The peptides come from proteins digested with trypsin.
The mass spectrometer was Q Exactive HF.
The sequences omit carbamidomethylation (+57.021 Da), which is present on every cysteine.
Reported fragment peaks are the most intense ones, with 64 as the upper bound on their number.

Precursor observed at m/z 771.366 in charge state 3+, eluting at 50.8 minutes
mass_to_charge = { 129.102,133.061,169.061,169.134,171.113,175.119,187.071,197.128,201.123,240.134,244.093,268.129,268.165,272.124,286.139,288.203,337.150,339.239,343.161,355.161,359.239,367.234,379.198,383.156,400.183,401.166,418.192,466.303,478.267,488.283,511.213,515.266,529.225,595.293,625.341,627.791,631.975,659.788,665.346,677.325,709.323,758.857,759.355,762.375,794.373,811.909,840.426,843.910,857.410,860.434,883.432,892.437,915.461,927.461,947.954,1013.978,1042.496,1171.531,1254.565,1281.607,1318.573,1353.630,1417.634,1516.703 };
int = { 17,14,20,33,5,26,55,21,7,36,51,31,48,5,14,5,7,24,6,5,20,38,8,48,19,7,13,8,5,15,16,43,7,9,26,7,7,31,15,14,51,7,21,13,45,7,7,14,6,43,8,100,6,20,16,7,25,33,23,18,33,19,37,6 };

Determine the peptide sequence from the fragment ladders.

The precursor sits at m/z 771.366 with charge 3+, so the neutral mass is 2311.076 Da.

Beginning at water plus a proton (19.018), read the y ions from the C-terminus:
y1 175.119: +156.101 = R
y2 288.203: +113.084 = L/I
y3 359.239: +71.036 = A
y4 488.283: +129.044 = E
y5 625.341: +137.058 = H
y7 840.426: +215.085 = a gap, perhaps N + T, or Q + S
y8 927.461: +87.035 = S
y9 1042.496: +115.035 = D
y10 1171.531: +129.035 = E
y11 1318.573: +147.042 = M(+15.99)
y12 1417.634: +99.061 = V
y13 1516.703: +99.069 = V
Spacing between the final y ion and MH+: 795.38 = a gap that this step does not resolve

b series, N-terminal residue first, counted from a proton (1.007):
b? 187.071: +186.064 = a gap, perhaps W, or A + D, or E + G
b? 286.139: +99.068 = V
b? 401.166: +115.027 = D
b? 529.225: +128.059 = Q

Across the two ladders, b 529.225 to the complement of y 1516.703: 267.16 = a gap that this step does not resolve

Partial sequence: [186.064]VDQ[267.16]VVM(ox)EDS[215.085]HEALR. L = Leu or Ile.

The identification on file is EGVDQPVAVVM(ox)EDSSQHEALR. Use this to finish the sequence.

EG weighs 186.064, for the gap of 186.064.
PVA weighs 267.158, for the gap of 267.16.
SQ weighs 215.091, for the gap of 215.085.
Whole peptide: calculated 2311.075 Da, measured 2311.076.

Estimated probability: 0.99
Labelled peaks:
892.437	y16(2+)
187.071	b2
244.093	internal DQ
709.323	y12(2+)
268.165	internal PVA
383.156	b4-H2O
794.373	y14(2+)
860.434	y16-CH4SO(2+)
367.234	internal PVAV
1417.634	y12
169.134	internal PV-CO
1171.531	y10
1318.573	y11
268.129	b3-H2O
659.788	y11(2+)
625.341	y5
175.119	y1
1042.496	y9
1254.565	y11-CH4SO
197.128	internal PV
169.061	b2-H2O
359.239	y3
927.461	y8
1353.630	y12-CH4SO
400.183	internal GVDQ
947.954	y17-NH3(2+)
511.213	b5-H2O
488.283	y4
843.910	y15(2+)
677.325	y12-CH4SO(2+)
286.139	b3
762.375	y14-CH4SO(2+)
883.432	y16-H2O(2+)
466.303	internal PVAVV
840.426	y7
811.909	y15-CH4SO(2+)
1013.978	y18(2+)
401.166	b4
529.225	b5
758.857	y13(2+)
627.791	y11-CH4SO(2+)
343.161	internal VDQ
1516.703	y13
272.124	internal GVD
171.113	internal VA
288.203	y2